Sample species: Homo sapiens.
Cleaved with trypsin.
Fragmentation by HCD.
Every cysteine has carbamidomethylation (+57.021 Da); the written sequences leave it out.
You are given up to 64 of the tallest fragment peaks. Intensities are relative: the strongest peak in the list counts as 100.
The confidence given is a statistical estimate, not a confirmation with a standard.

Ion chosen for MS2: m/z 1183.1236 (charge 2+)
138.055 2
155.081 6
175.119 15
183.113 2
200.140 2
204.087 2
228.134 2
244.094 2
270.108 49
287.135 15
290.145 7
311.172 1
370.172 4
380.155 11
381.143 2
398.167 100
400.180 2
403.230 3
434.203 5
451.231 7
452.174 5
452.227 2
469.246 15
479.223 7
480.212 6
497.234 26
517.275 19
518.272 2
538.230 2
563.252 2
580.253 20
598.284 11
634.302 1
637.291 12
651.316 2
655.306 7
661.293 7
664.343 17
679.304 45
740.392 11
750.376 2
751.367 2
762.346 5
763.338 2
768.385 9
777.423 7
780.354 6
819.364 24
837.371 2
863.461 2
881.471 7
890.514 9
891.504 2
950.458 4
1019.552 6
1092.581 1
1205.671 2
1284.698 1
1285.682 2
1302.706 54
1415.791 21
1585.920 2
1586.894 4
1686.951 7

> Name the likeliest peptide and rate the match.
(-17.03)-QAPGDQVTGILPSVELLFNLDR (near certain, 99%)

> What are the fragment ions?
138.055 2 ?
155.081 6 a2
175.119 15 y1
183.113 2 ?
200.140 2 QV-CO internal
204.087 2 ?
228.134 2 QV internal
244.094 2 DQ internal
270.108 49 PGD internal
287.135 15 ?
290.145 7 y2
311.172 1 ?
370.172 4 ?
380.155 11 ?
381.143 2 ?
398.167 100 PGDQ internal
400.180 2 GDQV internal
403.230 3 y3
434.203 5 ?
451.231 7 ?
452.174 5 b5
452.227 2 ?
469.246 15 ?
479.223 7 ?
480.212 6 ?
497.234 26 PGDQV internal
517.275 19 y4
518.272 2 ?
538.230 2 ?
563.252 2 ?
580.253 20 ?
598.284 11 PGDQVT internal
634.302 1 ?
637.291 12 ?
651.316 2 ?
655.306 7 ?
661.293 7 b7-H2O
664.343 17 y5
679.304 45 b7
740.392 11 ?
750.376 2 ?
751.367 2 ?
762.346 5 b8-H2O
763.338 2 b8-NH3
768.385 9 ?
777.423 7 y6
780.354 6 b8
819.364 24 b9-H2O
837.371 2 b9
863.461 2 ?
881.471 7 ?
890.514 9 y7
891.504 2 ?
950.458 4 b10
1019.552 6 y8
1092.581 1 ?
1205.671 2 y10
1284.698 1 y11-H2O
1285.682 2 y11-NH3
1302.706 54 y11
1415.791 21 y12
1585.920 2 y14
1586.894 4 ?
1686.951 7 y15